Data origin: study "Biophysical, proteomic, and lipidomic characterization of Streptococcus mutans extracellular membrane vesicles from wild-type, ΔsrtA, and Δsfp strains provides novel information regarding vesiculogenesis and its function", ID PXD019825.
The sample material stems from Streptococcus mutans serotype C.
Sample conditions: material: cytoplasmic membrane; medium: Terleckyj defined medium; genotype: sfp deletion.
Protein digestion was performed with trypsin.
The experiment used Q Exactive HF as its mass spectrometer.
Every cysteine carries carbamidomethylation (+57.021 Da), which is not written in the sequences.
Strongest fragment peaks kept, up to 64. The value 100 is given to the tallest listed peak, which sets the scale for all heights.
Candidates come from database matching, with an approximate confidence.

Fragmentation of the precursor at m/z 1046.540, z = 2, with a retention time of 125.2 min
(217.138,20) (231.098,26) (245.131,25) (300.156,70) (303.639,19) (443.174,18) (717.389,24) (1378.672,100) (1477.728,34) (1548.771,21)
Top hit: MLADLAVN(deam)DAAAFTVLADAAK
Certainty: tentative
Also possible: MLADLAVNDAAAFTVLADAAK with an M+1 precursor [doubtful]
Ions assigned, taking the likeliest candidate: {"1378.67": "y14", "300.16": "int. LAD", "1477.73": "y15", "245.13": "b2", "1548.77": "y16", "217.14": "a2"}